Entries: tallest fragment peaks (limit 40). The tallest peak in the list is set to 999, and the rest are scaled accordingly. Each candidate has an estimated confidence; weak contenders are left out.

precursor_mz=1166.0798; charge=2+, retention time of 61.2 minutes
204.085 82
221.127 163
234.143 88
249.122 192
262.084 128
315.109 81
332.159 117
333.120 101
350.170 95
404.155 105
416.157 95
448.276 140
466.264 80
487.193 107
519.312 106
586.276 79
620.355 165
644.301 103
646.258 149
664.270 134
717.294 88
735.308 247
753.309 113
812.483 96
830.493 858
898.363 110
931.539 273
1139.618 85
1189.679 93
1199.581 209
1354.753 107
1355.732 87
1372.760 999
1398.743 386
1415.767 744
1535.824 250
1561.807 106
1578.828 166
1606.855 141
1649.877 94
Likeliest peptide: TFTC[Carbamidomethyl]TAAYPESK[Carbamyl]TPLTATLSK (confidence 0.90)
Calculated mass: 2330.1464 Da | Precursor error: -0.6 ppm | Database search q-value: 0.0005 | Protein: Immunoglobulin heavy constant alpha 1 (IGHA1, P01876) | Protein positions: 201-221 | Precursor neutral mass: 2330.145 Da
Annotation:
| m/z | ion |
|---|---|
| 221.127 | a2 |
| 234.143 | y2 |
| 249.122 | b2 |
| 262.084 | internal TC[Carbamidomethyl] |
| 315.109 | internal C[Carbamidomethyl]TA-H2O |
| 332.159 | b3-H2O |
| 333.120 | internal C[Carbamidomethyl]TA |
| 350.170 | b3 |
| 404.155 | internal C[Carbamidomethyl]TAA |
| 448.276 | y4 |
| 519.312 | y5 |
| 586.276 | internal PESK[Carbamyl]T |
| 620.355 | y6 |
| 664.270 | b6-H2O |
| 735.308 | b7-H2O |
| 753.309 | b7 |
| 812.483 | y8-H2O |
| 830.493 | y8 |
| 898.363 | b8-H2O |
| 931.539 | y9 |
| 1189.679 | y11 |
| 1398.743 | y13-NH3 |
| 1415.767 | y13 |
| 1561.807 | y14-NH3 |
| 1578.828 | y14 |
| 1649.877 | y15 |

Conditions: In terms of species, the sample is from Homo sapiens. Sample conditions: material: saliva. The sample was digested using trypsin. The mass spectrometer used was Q Exactive, with HCD as the fragmentation method.